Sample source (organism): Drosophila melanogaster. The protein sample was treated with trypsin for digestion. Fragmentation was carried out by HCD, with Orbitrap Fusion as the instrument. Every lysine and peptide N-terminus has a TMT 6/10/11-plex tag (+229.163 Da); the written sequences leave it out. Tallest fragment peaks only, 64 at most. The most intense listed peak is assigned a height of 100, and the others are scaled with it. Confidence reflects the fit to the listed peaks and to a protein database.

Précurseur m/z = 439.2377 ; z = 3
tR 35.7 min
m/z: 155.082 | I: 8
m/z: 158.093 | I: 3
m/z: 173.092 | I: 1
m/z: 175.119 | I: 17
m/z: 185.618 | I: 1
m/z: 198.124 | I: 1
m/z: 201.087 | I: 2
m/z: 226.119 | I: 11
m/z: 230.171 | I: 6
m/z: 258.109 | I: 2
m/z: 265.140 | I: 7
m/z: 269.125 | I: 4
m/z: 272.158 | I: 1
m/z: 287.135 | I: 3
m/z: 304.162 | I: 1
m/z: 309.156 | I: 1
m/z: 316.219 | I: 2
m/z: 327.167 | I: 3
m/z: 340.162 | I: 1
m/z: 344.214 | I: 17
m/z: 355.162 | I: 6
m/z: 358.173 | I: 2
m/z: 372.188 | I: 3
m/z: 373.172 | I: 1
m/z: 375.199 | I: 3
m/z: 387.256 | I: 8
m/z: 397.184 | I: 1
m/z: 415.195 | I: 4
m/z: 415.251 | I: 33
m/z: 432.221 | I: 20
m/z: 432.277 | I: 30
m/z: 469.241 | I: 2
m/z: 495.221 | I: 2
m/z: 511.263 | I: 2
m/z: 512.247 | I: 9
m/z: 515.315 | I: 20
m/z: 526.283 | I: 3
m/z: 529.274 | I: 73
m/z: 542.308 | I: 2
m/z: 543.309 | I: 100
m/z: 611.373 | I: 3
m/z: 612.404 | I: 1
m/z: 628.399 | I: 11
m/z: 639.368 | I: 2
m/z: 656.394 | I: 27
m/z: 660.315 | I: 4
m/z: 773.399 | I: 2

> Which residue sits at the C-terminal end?
Arginine, written R.

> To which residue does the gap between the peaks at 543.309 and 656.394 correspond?
With a residue mass of 113.084, leucine or isoleucine (L/I) matches the gap of 113.085.

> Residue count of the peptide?
10 residues long.

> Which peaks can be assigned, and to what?
| m/z | ion |
|---|---|
| 155.08 | internal PG |
| 158.09 | y1-NH3 |
| 173.09 | internal AE-CO |
| 175.12 | y1 |
| 201.09 | internal AE |
| 226.12 | internal PGA |
| 230.17 | cleaved tag |
| 258.11 | internal GAE |
| 265.14 | y5++ |
| 287.14 | y2-NH3 |
| 304.16 | y2 |
| 316.22 | a1 |
| 344.21 | b1 |
| 355.16 | internal PGAE |
| 358.17 | y3-NH3 |
| 375.20 | y3 |
| 387.26 | a2 |
| 415.20 | y4-NH3 |
| 415.25 | b2 |
| 432.22 | y4 |
| 511.26 | y5-H2O |
| 512.25 | y5-NH3 |
| 515.32 | a3 |
| 526.28 | b3-NH3 |
| 529.27 | y5 |
| 543.31 | b3 |
| 628.40 | a4 |
| 639.37 | b4-NH3 |
| 656.39 | b4 |
| 660.32 | y6 |
| 773.40 | y7 |

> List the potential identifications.
- NAQLMPGAER [confident]